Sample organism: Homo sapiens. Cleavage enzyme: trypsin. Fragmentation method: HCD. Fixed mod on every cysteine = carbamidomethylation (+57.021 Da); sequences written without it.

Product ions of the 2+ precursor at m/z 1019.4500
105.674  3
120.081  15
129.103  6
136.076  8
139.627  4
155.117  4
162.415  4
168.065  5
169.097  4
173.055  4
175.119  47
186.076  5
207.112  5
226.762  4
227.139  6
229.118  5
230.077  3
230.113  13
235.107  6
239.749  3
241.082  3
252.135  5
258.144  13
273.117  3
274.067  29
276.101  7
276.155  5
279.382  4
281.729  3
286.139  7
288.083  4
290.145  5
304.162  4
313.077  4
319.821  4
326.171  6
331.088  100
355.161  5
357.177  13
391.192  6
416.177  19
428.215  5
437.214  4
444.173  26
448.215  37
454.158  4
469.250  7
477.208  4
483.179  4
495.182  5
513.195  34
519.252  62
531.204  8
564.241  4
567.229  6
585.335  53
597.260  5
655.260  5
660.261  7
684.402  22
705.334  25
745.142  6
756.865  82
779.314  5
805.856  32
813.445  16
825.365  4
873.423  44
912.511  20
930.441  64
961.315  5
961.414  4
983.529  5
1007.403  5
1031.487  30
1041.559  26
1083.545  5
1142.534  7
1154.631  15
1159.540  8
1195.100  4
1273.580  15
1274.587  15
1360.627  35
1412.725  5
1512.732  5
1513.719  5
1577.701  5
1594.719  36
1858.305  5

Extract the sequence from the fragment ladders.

Charge 2+ and m/z 1019.4500 put the neutral mass of the precursor at 2036.885 Da.

The y ions, taken from the C-terminus, build up from water plus a proton (19.018):
y1 175.119: +156.101 = R
y2 304.162: +129.043 = E
y3 391.192: +87.030 = S
y4 448.215: +57.023 = G
y5 519.252: +71.037 = A
y6 705.334: +186.082 = W
y8 873.423: +168.089 = a gap, perhaps A + P
y9 930.441: +57.018 = G
y10 1031.487: +101.046 = T
y11 1159.540: +128.053 = Q
y12 1273.580: +114.040 = N
y13 1360.627: +87.047 = S
y15 1594.719: +234.092 = a gap, perhaps A + Y, or F + S, or H + P
From the final y ion to the whole peptide (MH+): 443.17 = a gap of unknown composition

b series (read from the N-terminus; start 1.007, a proton):
b? 274.067: +273.060 = a gap of unknown composition
b? 331.088: +57.021 = G
b? 444.173: +113.085 = L/I
b? 531.204: +87.031 = S
b? 1007.403: +476.199 = a gap of unknown composition

b 531.204 plus y 1360.627 differs from the neutral mass plus two protons by 147.07 = F

Sequence with mass gaps: [273.060 Da]GLSFSNQTG[168.089 Da]WAGSER. Any L could be I.

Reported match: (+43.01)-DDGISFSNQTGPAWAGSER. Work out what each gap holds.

273.060 Da is (+43.01)-DD, whose residues add up to 273.060.
168.089 Da is PA, whose residues add up to 168.090.
Its calculated mass is 2036.882 Da, and the precursor gives 2036.885.

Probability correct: 99%
Peak identities: y1 = 175.119, y2 = 304.162, y3 = 391.192, y4 = 448.215, y5 = 519.252, y6 = 705.334, y8 = 873.423, y9 = 930.441, y10 = 1031.487, y11 = 1159.540, y12 = 1273.580, y13 = 1360.627, y15 = 1594.719, b2 = 274.067, b3 = 331.088, b4 = 444.173, b5 = 531.204, b9 = 1007.403, y11-17 = 1142.534, y15-17 = 1577.701, b3-18 = 313.077, b5-18 = 513.195, b6-18 = 660.261, a4 = 416.177, int(PA) = 169.097, int(DG) = 173.055, int(SF-28) = 207.112, int(QT) = 230.113, int(SF) = 235.107, int(GIS) = 258.144, int(DGI) = 286.139, int(FSNQ) = 477.208, imm F = 120.081, y12 iso1 = 1274.587